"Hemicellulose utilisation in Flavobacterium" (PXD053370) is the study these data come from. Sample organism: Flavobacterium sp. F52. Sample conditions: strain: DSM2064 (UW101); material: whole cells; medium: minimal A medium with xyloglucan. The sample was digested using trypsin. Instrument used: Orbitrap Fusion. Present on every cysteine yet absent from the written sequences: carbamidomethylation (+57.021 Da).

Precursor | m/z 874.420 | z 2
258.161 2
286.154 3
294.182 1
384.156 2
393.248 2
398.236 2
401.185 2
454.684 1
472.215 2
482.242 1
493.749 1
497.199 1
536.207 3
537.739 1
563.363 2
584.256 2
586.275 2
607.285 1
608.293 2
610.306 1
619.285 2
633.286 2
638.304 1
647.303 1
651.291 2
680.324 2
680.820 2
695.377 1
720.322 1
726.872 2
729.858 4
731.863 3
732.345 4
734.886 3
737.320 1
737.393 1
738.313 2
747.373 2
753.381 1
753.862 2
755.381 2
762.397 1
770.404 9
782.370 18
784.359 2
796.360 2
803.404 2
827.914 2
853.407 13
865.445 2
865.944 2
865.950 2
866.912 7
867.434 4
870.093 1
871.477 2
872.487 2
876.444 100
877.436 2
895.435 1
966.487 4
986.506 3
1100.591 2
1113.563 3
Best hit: WVDAYFLAPQNMHR (0.90)
Molecular formula: C81H114N22O20S | Share of listed intensity explained: 19% | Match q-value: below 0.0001 | Stretches of unproven order: W1-V2, F6-L7, P9-R14
Assignments:
258.161 2 a2
286.154 3 b2
294.182 1 ?
384.156 2 ?
393.248 2 ?
398.236 2 ?
401.185 2 b3
454.684 1 ?
472.215 2 b4
482.242 1 ?
493.749 1 ?
497.199 1 ?
536.207 3 ?
537.739 1 ?
563.363 2 ?
584.256 2 ?
586.275 2 ?
607.285 1 ?
608.293 2 ?
610.306 1 ?
619.285 2 ?
633.286 2 ?
638.304 1 ?
647.303 1 ?
651.291 2 ?
680.324 2 ?
680.820 2 ?
695.377 1 ?
720.322 1 ?
726.872 2 ?
729.858 4 ?
731.863 3 ?
732.345 4 ?
734.886 3 ?
737.320 1 ?
737.393 1 ?
738.313 2 ?
747.373 2 ?
753.381 1 ?
753.862 2 ?
755.381 2 ?
762.397 1 ?
770.404 9 ?
782.370 18 y6
784.359 2 ?
796.360 2 ?
803.404 2 ?
827.914 2 ?
853.407 13 y7
865.445 2 ?
865.944 2 ?
865.950 2 ?
866.912 7 ?
867.434 4 a7
870.093 1 ?
871.477 2 ?
872.487 2 ?
876.444 100 ?
877.436 2 b7-H2O
895.435 1 b7
966.487 4 ?
986.506 3 ?
1100.591 2 ?
1113.563 3 y9